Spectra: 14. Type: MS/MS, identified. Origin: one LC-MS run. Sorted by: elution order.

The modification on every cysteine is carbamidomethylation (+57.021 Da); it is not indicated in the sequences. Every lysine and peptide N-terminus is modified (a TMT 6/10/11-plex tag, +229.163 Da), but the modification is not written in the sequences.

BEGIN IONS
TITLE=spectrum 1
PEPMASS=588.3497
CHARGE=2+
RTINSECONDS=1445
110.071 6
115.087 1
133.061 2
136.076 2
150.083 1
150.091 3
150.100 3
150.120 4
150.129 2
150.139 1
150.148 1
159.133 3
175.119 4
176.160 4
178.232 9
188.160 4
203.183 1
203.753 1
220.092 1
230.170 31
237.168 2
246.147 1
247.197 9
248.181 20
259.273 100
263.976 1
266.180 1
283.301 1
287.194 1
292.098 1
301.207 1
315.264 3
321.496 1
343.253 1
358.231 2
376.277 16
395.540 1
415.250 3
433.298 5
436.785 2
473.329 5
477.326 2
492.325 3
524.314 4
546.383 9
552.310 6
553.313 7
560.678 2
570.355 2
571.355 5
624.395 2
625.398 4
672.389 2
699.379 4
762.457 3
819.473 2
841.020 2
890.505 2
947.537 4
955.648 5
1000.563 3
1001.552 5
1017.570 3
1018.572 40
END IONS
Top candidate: GAGHFTK (90%)
Modified residues: only the fixed ones | Precursor mass error: -1.4 ppm | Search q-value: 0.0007
Assigned peaks:
376.28: y_1
477.33: y_2
624.40: y_3
287.19: b_1
358.23: b_2
415.25: b_3
552.31: b_4
699.38: b_5
524.31: a_4
110.07: immonium H
230.17: cleaved tag

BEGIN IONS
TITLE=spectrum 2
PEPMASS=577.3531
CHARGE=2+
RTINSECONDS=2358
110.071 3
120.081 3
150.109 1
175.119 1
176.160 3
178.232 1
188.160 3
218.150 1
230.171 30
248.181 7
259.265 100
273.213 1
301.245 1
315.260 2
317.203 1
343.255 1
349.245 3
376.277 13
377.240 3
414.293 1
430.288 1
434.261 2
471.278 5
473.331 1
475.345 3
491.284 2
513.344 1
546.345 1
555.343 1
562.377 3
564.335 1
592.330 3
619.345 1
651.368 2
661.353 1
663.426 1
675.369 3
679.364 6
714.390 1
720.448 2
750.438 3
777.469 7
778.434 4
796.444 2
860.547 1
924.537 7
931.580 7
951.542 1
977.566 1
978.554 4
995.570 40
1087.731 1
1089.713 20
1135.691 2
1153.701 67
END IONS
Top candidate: FGGTSVK (90%)
Modified residues: only the fixed ones | Precursor mass error: +0.7 ppm | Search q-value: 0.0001
Assigned peaks:
376.28: y_1
475.35: y_2
562.38: y_3
663.43: y_4
720.45: y_5
777.47: y_6
377.24: b_1
434.26: b_2
491.28: b_3
592.33: b_4
679.36: b_5
778.43: b_6
661.35: b_5-H2O
349.25: a_1
564.34: a_4
651.37: a_5
750.44: a_6
1153.70: precursor
120.08: immonium F
230.17: cleaved tag

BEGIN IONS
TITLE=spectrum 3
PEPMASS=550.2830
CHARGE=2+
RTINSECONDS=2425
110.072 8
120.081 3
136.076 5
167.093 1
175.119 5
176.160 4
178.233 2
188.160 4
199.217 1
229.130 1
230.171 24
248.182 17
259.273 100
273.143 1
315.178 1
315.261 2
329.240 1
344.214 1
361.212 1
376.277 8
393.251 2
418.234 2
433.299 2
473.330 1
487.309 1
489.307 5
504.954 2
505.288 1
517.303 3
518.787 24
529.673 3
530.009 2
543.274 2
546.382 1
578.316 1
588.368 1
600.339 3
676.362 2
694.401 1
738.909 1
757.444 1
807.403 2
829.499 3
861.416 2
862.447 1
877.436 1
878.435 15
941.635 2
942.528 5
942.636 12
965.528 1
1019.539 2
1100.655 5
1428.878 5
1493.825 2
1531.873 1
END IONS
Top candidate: MGVM(ox)FNR (90%)
Modified residues: oxidation on M4 | Precursor mass error: -0.2 ppm | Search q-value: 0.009
Assigned peaks:
175.12: y_1
361.21: b_1
418.23: b_2
517.30: b_3
600.34: b_4-CH4SO
489.31: a_3
120.08: immonium F
230.17: cleaved tag

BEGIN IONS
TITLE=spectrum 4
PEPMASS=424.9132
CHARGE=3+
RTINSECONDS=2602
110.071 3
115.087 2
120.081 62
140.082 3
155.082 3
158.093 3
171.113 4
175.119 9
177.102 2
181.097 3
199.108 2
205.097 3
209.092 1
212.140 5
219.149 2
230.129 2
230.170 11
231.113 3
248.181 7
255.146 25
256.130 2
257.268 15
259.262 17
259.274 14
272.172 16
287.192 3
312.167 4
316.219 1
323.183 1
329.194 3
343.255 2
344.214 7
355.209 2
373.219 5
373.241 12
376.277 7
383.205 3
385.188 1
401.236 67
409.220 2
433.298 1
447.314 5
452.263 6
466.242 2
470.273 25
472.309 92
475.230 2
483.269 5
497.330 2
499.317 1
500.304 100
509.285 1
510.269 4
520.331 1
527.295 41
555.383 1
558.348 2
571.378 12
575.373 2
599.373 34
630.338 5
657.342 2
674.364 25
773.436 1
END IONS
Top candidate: GGGVVFGPTPR (99%)
Modified residues: only the fixed ones | Precursor mass error: -0.9 ppm | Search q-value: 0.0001
Assigned peaks:
175.12: y_1
272.17: y_2
373.22: y_3
470.27: y_4
527.30: y_5
674.36: y_6
773.44: y_7
287.19: b_1
344.21: b_2
401.24: b_3
500.30: b_4
599.37: b_5
158.09: y_1-NH3
255.15: y_2-NH3
355.21: y_3-H2O
452.26: y_4-H2O
509.29: y_5-H2O
510.27: y_5-NH3
657.34: y_6-NH3
316.22: a_2
373.24: a_3
472.31: a_4
571.38: a_5
155.08: internal-GP
171.11: internal-PT-CO
177.10: internal-FG-CO
181.10: internal-PT-H2O
199.11: internal-PT
205.10: internal-FG
256.13: internal-GPT
120.08: immonium F
230.17: cleaved tag

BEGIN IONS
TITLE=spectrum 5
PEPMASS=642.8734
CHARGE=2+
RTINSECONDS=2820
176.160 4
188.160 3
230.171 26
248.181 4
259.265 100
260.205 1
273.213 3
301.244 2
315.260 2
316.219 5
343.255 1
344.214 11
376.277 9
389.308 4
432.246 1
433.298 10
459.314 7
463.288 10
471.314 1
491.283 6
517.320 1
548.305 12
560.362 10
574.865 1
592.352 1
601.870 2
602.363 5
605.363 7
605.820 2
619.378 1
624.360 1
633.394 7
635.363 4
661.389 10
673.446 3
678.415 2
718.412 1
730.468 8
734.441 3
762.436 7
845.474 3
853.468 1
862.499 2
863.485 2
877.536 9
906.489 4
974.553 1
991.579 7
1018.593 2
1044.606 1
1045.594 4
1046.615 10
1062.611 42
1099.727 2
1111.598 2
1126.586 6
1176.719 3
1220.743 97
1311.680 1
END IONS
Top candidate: NFGITM(ox)K (90%)
Modified residues: oxidation on M6 | Precursor mass error: +0.7 ppm | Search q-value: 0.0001
Assigned peaks:
376.28: y_1
624.36: y_3
344.21: b_1
491.28: b_2
548.31: b_3
661.39: b_4
762.44: b_5
459.31: y_2-CH4SO
560.36: y_3-CH4SO
673.45: y_4-CH4SO
730.47: y_5-CH4SO
877.54: y_6-CH4SO
845.47: b_6-CH4SO
316.22: a_1
463.29: a_2
633.39: a_4
734.44: a_5
230.17: cleaved tag

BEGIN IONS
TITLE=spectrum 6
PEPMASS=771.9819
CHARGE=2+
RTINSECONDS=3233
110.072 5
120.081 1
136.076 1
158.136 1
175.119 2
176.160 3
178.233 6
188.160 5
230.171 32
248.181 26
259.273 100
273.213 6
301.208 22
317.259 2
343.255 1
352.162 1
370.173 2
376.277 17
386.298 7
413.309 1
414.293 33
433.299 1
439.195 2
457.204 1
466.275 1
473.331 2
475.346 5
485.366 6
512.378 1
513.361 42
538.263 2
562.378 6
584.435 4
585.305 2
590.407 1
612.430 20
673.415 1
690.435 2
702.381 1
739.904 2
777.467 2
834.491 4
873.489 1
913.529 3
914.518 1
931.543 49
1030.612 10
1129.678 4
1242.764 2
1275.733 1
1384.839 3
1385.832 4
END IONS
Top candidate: AIVVPGSQSVK (99%)
Modified residues: only the fixed ones | Precursor mass error: -3.5 ppm | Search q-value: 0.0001
Assigned peaks:
376.28: y_1
475.35: y_2
562.38: y_3
690.44: y_4
777.47: y_5
834.49: y_6
931.54: y_7
466.28: y_7^2
1030.61: y_8
1129.68: y_9
1242.76: y_10
301.21: b_1
414.29: b_2
513.36: b_3
612.43: b_4
673.42: y_4-NH3
913.53: y_7-H2O
914.52: y_7-NH3
273.21: a_1
386.30: a_2
485.37: a_3
584.44: a_4
370.17: internal-PGSQ
457.20: internal-PGSQS
230.17: cleaved tag

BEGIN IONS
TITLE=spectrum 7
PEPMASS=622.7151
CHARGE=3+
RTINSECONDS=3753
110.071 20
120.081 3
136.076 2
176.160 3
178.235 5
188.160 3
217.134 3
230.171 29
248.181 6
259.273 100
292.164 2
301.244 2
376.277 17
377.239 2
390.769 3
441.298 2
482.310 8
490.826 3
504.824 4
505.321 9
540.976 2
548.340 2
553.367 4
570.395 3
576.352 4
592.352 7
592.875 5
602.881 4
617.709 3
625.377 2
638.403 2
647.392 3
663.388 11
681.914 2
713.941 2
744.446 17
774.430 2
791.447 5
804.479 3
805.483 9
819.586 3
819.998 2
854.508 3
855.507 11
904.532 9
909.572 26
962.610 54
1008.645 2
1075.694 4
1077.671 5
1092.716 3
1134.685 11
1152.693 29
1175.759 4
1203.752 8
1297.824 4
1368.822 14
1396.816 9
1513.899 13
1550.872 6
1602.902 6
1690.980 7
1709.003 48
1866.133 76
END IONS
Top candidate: FKLDLQASEK (99%)
Modified residues: only the fixed ones | Precursor mass error: +0.2 ppm | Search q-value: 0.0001
Assigned peaks:
376.28: y_1
505.32: y_2
592.35: y_3
663.39: y_4
791.45: y_5
904.53: y_6
377.24: b_1
962.61: b_4
1075.69: b_5
1203.75: b_6
819.59: a_3
1175.76: a_6
1866.13: precursor
120.08: immonium F
230.17: cleaved tag

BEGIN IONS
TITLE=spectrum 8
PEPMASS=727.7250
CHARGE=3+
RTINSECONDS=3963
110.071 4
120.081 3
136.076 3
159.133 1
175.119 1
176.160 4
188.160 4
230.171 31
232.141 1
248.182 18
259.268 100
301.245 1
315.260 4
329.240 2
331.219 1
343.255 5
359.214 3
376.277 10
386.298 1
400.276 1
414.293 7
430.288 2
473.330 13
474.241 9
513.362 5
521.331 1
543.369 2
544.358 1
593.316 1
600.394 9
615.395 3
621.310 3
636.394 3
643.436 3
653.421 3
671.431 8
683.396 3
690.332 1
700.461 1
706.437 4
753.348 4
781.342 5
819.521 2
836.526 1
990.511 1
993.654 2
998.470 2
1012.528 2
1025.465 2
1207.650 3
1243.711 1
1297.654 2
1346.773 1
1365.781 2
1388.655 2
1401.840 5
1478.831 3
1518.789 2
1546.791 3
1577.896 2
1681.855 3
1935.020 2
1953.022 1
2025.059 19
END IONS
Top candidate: EDFCPFYKYPK (99%)
Modified residues: only the fixed ones | Precursor mass error: -2.4 ppm | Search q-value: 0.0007
Assigned peaks:
376.28: y_1
473.33: y_2
636.39: y_3
993.65: y_4
359.21: b_1
474.24: b_2
621.31: b_3
781.34: b_4
1025.47: b_6
331.22: a_1
593.32: a_3
753.35: a_4
120.08: immonium F
136.08: immonium Y
230.17: cleaved tag

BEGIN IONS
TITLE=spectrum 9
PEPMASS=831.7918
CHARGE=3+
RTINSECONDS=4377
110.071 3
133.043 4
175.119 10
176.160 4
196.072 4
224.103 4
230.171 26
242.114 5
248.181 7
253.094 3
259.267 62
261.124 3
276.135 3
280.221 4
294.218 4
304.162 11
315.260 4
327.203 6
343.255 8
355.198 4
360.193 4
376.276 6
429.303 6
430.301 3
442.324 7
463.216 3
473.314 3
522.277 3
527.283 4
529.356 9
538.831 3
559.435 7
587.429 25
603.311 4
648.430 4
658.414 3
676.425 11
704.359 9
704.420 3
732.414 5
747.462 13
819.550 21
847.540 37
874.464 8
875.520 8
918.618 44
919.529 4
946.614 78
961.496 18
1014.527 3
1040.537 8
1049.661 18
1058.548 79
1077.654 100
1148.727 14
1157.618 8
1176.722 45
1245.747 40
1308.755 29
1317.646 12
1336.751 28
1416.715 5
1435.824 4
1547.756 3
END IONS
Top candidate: KPYVMVCVPSGITAVEER (99%)
Modified residues: only the fixed ones | Precursor mass error: -0.0 ppm | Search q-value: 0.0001
Assigned peaks:
175.12: y_1
304.16: y_2
603.31: y_5
704.36: y_6
874.46: y_8
961.50: y_9
1058.55: y_10
1157.62: y_11
1317.65: y_12
1416.72: y_13
1547.76: y_14
587.43: b_1
294.22: b_1^2
847.54: b_3
946.61: b_4
1077.65: b_5
1176.72: b_6
1336.75: b_7
1435.82: b_8
1040.54: y_10-H2O
559.44: a_1
819.55: a_3
918.62: a_4
1049.66: a_5
1148.73: a_6
1308.76: a_7
224.10: internal-PSG-H2O
242.11: internal-PSG
261.12: internal-PY
355.20: internal-PSGI
360.19: internal-PYV
527.28: internal-PSGITA
133.04: immonium C(cam)
230.17: cleaved tag

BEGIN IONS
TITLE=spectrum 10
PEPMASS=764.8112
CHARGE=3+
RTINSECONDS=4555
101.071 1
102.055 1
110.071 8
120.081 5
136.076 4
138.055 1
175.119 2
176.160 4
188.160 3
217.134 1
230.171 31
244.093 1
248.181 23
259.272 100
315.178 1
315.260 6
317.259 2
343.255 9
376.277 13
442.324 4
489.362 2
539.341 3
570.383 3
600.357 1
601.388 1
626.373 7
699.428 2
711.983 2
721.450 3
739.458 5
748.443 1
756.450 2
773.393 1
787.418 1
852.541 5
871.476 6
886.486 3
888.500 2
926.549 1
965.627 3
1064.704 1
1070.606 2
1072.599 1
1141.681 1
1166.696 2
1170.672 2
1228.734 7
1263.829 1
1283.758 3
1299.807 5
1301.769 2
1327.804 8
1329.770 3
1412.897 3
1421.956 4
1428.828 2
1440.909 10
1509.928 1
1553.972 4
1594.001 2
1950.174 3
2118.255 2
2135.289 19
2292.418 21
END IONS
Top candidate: LVQEGDKVIIISYK (99%)
Modified residues: only the fixed ones | Precursor mass error: +1.9 ppm | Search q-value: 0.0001
Assigned peaks:
376.28: y_1
539.34: y_2
626.37: y_3
739.46: y_4
852.54: y_5
965.63: y_6
1064.70: y_7
1421.96: y_8
1594.00: y_10
1950.17: y_13
343.26: b_1
442.32: b_2
570.38: b_3
699.43: b_4
756.45: b_5
871.48: b_6
1228.73: b_7
1327.80: b_8
1553.97: b_10
721.45: y_4-H2O
315.26: a_1
1299.81: a_8
2292.42: precursor
101.07: immonium Q
102.06: immonium E
136.08: immonium Y
230.17: cleaved tag

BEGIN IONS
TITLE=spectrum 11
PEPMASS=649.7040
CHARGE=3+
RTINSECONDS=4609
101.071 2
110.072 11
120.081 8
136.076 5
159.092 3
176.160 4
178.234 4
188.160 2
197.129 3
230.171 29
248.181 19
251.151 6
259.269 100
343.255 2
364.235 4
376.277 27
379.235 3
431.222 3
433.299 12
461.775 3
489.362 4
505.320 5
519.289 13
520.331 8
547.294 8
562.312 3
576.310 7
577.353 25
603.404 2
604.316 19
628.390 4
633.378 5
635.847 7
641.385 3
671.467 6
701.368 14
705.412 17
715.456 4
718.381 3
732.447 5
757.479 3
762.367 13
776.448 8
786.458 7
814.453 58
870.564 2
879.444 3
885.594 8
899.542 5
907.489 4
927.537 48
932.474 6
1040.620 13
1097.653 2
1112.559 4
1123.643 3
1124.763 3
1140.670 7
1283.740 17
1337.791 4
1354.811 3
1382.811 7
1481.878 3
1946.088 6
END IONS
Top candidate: TTDGPLLLMAGAGSGK (99%)
Modified residues: only the fixed ones | Precursor mass error: -0.6 ppm | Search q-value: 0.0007
Assigned peaks:
376.28: y_1
433.30: y_2
520.33: y_3
577.35: y_4
705.41: y_6
776.45: y_7
907.49: y_8
547.29: b_3
604.32: b_4
701.37: b_5
814.45: b_6
927.54: b_7
1040.62: b_8
1382.81: y_13-H2O
786.46: a_6
899.54: a_7
230.17: cleaved tag

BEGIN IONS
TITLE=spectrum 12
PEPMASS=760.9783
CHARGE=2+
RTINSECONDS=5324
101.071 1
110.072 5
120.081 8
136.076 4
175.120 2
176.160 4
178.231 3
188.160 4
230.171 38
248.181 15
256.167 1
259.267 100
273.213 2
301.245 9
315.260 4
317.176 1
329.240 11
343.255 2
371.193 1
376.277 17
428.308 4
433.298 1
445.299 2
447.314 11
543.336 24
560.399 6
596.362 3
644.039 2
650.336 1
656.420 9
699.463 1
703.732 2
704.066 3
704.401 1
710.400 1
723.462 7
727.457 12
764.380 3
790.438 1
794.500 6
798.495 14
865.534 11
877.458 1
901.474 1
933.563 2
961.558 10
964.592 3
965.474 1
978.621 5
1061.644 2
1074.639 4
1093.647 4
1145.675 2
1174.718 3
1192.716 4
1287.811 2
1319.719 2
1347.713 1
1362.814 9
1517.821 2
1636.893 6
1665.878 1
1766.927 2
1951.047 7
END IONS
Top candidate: VVDLAAYIAK (99%)
Modified residues: only the fixed ones | Precursor mass error: +2.7 ppm | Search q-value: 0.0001
Assigned peaks:
376.28: y_1
447.31: y_2
560.40: y_3
723.46: y_4
794.50: y_5
865.53: y_6
978.62: y_7
1093.65: y_8
1192.72: y_9
329.24: b_1
428.31: b_2
543.34: b_3
656.42: b_4
727.46: b_5
798.50: b_6
961.56: b_7
1074.64: b_8
1145.68: b_9
301.25: a_1
699.46: a_5
933.56: a_7
256.17: internal-LAA
371.19: internal-DLAA
136.08: immonium Y
230.17: cleaved tag

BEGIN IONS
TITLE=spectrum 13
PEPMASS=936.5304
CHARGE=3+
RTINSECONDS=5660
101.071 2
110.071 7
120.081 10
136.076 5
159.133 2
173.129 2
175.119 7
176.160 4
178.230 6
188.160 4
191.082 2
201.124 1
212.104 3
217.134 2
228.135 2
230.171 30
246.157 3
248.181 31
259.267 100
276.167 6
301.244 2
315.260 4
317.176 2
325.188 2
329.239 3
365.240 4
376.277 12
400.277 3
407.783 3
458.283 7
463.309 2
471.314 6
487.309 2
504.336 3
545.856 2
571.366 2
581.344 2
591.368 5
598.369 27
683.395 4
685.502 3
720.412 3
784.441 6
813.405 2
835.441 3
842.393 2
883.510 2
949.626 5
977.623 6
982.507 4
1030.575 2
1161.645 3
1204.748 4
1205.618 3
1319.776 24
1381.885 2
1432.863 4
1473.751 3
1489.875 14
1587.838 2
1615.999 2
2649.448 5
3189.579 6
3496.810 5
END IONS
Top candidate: VKQYLNDLGISYEIDPNLVR (99%)
Modified residues: only the fixed ones | Precursor mass error: +2.1 ppm | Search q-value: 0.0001
Assigned peaks:
175.12: y_1
598.37: y_5
1205.62: y_10
329.24: b_1
407.78: b_3^2
977.62: b_4
545.86: b_5^2
1204.75: b_6
1319.78: b_7
1432.86: b_8
1489.88: b_9
581.34: y_5-NH3
301.24: a_1
949.63: a_4
325.19: internal-PNL
101.07: immonium Q
136.08: immonium Y
230.17: cleaved tag

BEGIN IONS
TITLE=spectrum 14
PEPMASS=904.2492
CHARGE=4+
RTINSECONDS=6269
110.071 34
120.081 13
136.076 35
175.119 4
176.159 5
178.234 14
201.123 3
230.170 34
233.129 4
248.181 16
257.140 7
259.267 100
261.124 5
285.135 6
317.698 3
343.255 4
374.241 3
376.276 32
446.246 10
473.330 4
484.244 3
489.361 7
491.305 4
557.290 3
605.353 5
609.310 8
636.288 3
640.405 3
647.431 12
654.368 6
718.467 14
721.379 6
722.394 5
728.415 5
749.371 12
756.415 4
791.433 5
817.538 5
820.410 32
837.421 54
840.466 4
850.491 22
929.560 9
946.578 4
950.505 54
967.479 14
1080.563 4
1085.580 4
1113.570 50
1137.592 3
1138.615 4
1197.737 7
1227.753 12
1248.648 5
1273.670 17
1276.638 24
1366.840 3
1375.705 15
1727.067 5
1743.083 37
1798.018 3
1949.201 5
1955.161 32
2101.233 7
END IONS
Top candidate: TDYIDLYYVHFPDGKTPLAEVAGTLK (99%)
Modified residues: only the fixed ones | Precursor mass error: -0.3 ppm | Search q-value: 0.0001
Assigned peaks:
376.28: y_1
489.36: y_2
647.43: y_4
718.47: y_5
817.54: y_6
946.58: y_7
1227.75: y_10
1743.08: y_13
929.56: y_14^2
1955.16: y_15
446.25: b_2
609.31: b_3
722.39: b_4
837.42: b_5
950.51: b_6
1113.57: b_7
1276.64: b_8
1375.71: b_9
1085.58: a_7
257.14: internal-HF-CO
285.14: internal-HF
728.42: internal-PDGKT
110.07: immonium H
120.08: immonium F
136.08: immonium Y
230.17: cleaved tag

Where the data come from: The sample was taken from Bacillus subtilis PY79. Sample details: strain: PY79; material: mature spores; extract: high pH reversed-phase peptide fraction; fraction: 6. Protease used: trypsin. Which instrument? Orbitrap Fusion.